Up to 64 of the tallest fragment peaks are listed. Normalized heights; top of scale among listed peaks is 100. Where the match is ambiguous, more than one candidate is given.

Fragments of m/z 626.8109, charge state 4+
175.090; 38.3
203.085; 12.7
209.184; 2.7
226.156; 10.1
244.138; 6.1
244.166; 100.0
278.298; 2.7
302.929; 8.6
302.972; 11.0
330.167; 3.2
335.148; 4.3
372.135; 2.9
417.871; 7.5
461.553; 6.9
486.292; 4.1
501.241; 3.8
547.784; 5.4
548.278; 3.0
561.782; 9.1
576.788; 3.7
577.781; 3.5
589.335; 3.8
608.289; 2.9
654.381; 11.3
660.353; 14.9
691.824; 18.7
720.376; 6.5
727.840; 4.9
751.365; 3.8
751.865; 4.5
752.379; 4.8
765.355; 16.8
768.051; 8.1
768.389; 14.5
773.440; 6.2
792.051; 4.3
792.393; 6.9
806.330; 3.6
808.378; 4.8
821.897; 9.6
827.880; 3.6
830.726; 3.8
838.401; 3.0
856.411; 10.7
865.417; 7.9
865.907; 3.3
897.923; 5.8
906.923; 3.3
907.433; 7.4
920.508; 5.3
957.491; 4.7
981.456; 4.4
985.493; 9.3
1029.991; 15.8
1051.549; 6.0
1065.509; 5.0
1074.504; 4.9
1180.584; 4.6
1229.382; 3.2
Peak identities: 175.090 a2+, 203.085 b2+, 226.156 y2-H2O+, 244.166 y2+, 330.167 int TLD, 660.353 y6+, 768.051 y20+++, 768.389 y20+++ isotope, 773.440 y7+, 920.508 y8+, 1051.549 y9+, 1180.584 y10+
Proposed sequence: MAPSAEERTTIHEMFLSTLDPK
ID confidence: 0.90
Runners-up: nothing close
Modifications: none; Formula: C108H174N28O36S2; Theoretical neutral mass: 2503.2087 Da; Share of listed intensity explained: 44%; Observed mass: 2503.214 Da; Order taken from the database: M1-A2, P3-H12, S17-D20, P21-K22

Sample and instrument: Sample origin: Homo sapiens. Digestion of the proteins employed trypsin. Run on Q Exactive HF, fragmented with HCD.